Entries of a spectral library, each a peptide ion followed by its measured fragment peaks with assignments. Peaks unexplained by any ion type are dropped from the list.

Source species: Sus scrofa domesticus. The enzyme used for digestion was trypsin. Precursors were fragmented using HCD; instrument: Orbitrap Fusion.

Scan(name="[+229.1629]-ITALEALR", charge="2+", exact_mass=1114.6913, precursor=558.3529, data={
    102.05: (55, "imm(E)"),
    158.09: (118, "y1-NH3"),
    175.12: (538, "y1"),
    230.17: (999, "cleaved tag"),
    271.18: (86, "y2-NH3"),
    315.26: (209, "a1"),
    343.25: (241, "b1"),
    359.24: (200, "y3"),
    444.30: (96, "b2"),
    515.34: (252, "b3"),
    628.42: (227, "b4"),
    672.40: (82, "y6"),
    757.46: (435, "b5"),
    773.45: (254, "y7"),
    828.50: (268, "b6")
})
How sure: very high

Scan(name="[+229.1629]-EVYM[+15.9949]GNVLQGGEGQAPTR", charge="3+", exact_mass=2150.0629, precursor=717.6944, data={
    136.08: (154, "imm(Y)"),
    175.12: (563, "y1"),
    230.17: (999, "cleaved tag"),
    356.19: (196, "y3-NH3"),
    373.22: (200, "y3"),
    444.26: (155, "y4"),
    458.28: (342, "b2"),
    621.34: (803, "b3"),
    629.34: (338, "y6"),
    768.38: (248, "b4"),
    815.40: (250, "y8"),
    825.40: (144, "b5"),
    872.42: (952, "y9"),
    875.44: (270, "b6-CH4SO"),
    939.44: (573, "b6"),
    974.51: (173, "b7-CH4SO"),
    983.45: (254, "y10-NH3"),
    1000.48: (633, "y10"),
    1038.51: (210, "b7"),
    1113.56: (233, "y11")
})
How sure: very high

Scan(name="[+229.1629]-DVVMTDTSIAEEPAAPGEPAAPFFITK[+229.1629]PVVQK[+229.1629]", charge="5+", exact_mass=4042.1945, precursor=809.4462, data={
    120.08: (160, "imm(F)"),
    141.10: (312, "int. PA-CO"),
    155.08: (204, "int. PG"),
    169.10: (601, "int. PA"),
    201.09: (158, "int. AE"),
    217.13: (284, "int. PF-CO"),
    230.17: (663, "cleaved tag"),
    240.13: (421, "int. PAA"),
    245.13: (245, "int. PF"),
    284.12: (563, "int. PGE"),
    345.20: (148, "b1"),
    355.16: (130, "int. APGE"),
    376.27: (300, "y1"),
    381.18: (128, "int. PGEP"),
    392.20: (194, "int. PFF"),
    444.26: (205, "b2"),
    504.33: (240, "y2"),
    523.25: (321, "int. PAAPGE"),
    543.33: (670, "b3"),
    603.40: (188, "y3"),
    629.42: (226, "y7 2+"),
    674.37: (548, "b4"),
    685.96: (265, "y8 2+"),
    759.49: (338, "y9 2+"),
    775.42: (196, "b5"),
    799.52: (999, "y5"),
    833.03: (131, "y10 2+"),
    833.53: (163, "y10 2+ iso1"),
    881.55: (858, "y11 2+"),
    890.45: (422, "b6"),
    917.07: (133, "y12 2+"),
    963.59: (140, "int. PFFITK[+229.1629]"),
    1001.12: (246, "y14 2+"),
    1060.52: (505, "b8-H2O"),
    1078.52: (230, "b8")
})
How sure: very high